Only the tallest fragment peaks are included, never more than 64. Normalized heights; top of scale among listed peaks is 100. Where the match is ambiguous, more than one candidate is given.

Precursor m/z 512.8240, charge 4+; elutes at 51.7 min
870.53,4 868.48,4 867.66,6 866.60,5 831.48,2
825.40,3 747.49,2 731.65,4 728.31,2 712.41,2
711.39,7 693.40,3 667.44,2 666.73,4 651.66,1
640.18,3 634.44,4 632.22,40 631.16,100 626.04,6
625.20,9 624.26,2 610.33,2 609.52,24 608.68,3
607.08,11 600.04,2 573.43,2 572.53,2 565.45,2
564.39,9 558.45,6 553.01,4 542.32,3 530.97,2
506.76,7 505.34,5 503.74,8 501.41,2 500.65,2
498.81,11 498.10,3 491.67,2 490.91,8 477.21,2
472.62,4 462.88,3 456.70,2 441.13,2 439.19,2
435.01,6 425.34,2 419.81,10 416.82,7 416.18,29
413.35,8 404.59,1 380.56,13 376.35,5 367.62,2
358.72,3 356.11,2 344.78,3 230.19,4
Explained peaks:
mz,ion
376.35,y(1)
416.18,b(3)++
505.34,y(2)
609.52,y(6)++
634.44,y(3)
731.65,y(8)++
747.49,y(4)
831.48,b(3)
First choice: (+229.16)-K(+229.16)EDIK(+229.16)LEEK(+229.16)
Chance of being right: 99%
PTMs: a TMT 6/10/11-plex tag on the N-terminus, a TMT 6/10/11-plex tag on K1, a TMT 6/10/11-plex tag on K5 and a TMT 6/10/11-plex tag on K9
Molecular formula: C81[13C]16H166N16[15N]4O26
Monoisotopic mass: 2047.2700 Da
Error: -1.5 ppm
Matched intensity: 16%
Protein match: pre-mRNA 3' end processing protein WDR33 (WDR33, Q9C0J8)
Order not shown by the fragments: E2-D3, I4-K5

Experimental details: The material is from Homo sapiens. Proteins were cut into peptides with trypsin. MS instrument: Orbitrap Fusion Lumos | fragmentation: CID. The fragment scans are low resolution (about ±0.5 m/z).